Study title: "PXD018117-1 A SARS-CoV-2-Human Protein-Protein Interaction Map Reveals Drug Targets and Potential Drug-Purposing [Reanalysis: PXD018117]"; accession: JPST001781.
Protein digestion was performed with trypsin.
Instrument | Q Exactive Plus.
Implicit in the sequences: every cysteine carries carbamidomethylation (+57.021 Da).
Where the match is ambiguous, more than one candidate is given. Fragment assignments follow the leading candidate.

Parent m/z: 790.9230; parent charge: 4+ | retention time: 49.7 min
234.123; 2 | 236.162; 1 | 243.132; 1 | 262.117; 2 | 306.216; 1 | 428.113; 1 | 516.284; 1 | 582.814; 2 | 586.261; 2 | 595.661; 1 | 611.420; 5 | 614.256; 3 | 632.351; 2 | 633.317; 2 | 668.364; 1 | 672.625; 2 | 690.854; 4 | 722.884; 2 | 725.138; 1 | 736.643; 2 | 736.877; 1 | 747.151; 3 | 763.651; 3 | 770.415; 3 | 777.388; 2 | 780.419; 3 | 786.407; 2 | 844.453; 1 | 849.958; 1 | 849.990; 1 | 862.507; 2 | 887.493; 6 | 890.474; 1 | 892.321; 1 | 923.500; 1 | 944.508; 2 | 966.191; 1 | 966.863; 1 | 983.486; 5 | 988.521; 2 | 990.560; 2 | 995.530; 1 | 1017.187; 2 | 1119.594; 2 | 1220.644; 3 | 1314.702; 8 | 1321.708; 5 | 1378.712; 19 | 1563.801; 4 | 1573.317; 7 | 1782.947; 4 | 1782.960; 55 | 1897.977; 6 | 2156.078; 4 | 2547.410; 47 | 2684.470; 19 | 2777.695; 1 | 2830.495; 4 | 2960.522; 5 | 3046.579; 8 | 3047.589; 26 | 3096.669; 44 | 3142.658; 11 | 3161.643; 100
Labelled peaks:
516.284 y(5)
582.814 b(10)(2+)
586.261 a(5)
614.256 b(5)
632.351 b(11)(2+)
722.884 y(13)(2+)
770.415 y(14)-H2O(2+)
786.407 parent-H2O(4+)
849.958 b(15)-H2O(2+)
944.508 y(25)(3+)
1314.702 b(23)-NH3(2+)
1378.712 b(12)
1782.960 y(16)
1897.977 y(17)
2547.410 y(23)
2684.470 y(24)
2830.495 b(25)
2960.522 y(26)
3047.589 y(27)
Suggested sequence: ISEM[Oxidation]HPALRLVDPQIQLAVTRMENAVGR (high)
Modifications: oxidation on M4 | Chemical formula: C135H230N42O41S2 | Monoisotopic mass: 3159.6645 Da | Mass error: -0.5 ppm | Intensity explained: 44% | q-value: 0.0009 | Neutral mass: 3159.663 Da